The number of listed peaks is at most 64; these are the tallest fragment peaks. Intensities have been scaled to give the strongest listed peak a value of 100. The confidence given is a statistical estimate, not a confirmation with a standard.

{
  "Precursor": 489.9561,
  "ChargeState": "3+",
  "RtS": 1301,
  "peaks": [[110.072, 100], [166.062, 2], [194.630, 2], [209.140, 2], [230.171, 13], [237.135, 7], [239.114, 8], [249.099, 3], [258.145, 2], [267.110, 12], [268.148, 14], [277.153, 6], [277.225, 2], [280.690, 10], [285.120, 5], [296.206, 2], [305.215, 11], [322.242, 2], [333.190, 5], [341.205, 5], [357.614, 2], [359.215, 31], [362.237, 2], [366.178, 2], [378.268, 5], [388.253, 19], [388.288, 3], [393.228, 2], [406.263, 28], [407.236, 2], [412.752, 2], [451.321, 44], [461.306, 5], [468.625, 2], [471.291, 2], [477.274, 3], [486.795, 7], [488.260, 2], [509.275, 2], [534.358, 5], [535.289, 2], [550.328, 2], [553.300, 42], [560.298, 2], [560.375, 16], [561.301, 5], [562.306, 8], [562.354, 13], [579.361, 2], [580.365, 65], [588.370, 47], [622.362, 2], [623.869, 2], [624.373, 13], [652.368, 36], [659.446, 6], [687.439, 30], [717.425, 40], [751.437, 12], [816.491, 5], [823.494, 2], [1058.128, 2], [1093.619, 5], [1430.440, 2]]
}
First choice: [TMTpro]-TM[Oxidation]VVHEK[TMTpro] (almost certain)
Modifications: a TMTpro tag on the N-terminus, oxidation on M2 and a TMTpro tag on K7
Monoisotopic mass: 1466.8412 Da
Error: +3.6 ppm
Bond coverage: 6 of 6
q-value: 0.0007
From protein: Superoxide dismutase [Cu-Zn] (Sod1, P08228)
Location: 117-123
Annotation:
ion	m/z
imm(H)	110.07
y2	580.37
b3-64	588.37
y1	451.32
b2	553.30
y3	717.43
b3	652.37
y3^2	359.22
b4-64	687.44
b1	406.26
a3	624.37
y2-18	562.35
b4	751.44
internal HE	267.11
cleaved tag	305.22
internal HE-28	239.11
internal VH	237.14
y4	816.49
a1	378.27
internal HE-18	249.10
b2-18	535.29
internal VH-28	209.14
internal VHE	366.18
p-64^3	468.63
b6^2	509.28

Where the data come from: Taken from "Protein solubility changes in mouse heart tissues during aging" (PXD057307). Organism: Mus musculus. Recorded for this sample: material: heart tissue; fraction: 40. Digestion: trypsin. The fragmentation method was HCD, and the measurements were made on Q Exactive HF.